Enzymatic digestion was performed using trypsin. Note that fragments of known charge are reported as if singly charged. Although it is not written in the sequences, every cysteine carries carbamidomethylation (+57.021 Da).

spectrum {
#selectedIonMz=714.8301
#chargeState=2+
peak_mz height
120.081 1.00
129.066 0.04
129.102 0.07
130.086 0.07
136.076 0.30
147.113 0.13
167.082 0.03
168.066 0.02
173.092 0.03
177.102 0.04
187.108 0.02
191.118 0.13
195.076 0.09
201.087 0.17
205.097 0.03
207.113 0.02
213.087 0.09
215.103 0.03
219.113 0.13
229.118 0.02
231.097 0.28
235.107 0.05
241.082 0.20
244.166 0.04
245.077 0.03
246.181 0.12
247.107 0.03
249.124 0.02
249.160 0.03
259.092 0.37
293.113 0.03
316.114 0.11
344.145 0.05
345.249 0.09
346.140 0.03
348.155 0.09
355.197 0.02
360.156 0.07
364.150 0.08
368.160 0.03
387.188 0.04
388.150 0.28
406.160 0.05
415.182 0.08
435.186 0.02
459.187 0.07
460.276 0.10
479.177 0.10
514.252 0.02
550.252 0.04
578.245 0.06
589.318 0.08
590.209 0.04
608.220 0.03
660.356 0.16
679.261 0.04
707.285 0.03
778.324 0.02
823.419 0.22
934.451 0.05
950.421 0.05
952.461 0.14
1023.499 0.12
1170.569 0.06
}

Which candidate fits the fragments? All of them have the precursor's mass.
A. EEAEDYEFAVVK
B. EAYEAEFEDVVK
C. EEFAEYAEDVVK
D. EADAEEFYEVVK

(C)
Counting the matched b and y ions gives 5 for A, 7 for B, 12 for C and 5 for D.

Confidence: 99%
Peak assignments: imm F (120.081), y1-H2O (129.102), y1-NH3 (130.086), imm Y (136.076), y1 (147.113), int. AE-CO (173.092), int. DV-CO (187.108), int. FA-CO (191.118), int. AE (201.087), int. YA-CO (207.113), int. DV (215.103), int. FA (219.113), a2 (231.097), int. YA (235.107), b2-H2O (241.082), int. ED (245.077), y2 (246.181), b2 (259.092), int. EY (293.113), int. AED (316.114), int. EDV (344.145), y3 (345.249), int. AEY-H2O (346.140), int. EFA (348.155), int. AEY (364.150), b3-H2O (388.150), b3 (406.160), int. AEDV (415.182), int. AEYA (435.186), b4-H2O (459.187), y4 (460.276), int. YAED (479.177), y5 (589.318), y6 (660.356), y7 (823.419), y8-H2O (934.451), y8 (952.461), y9 (1023.499), y10 (1170.569)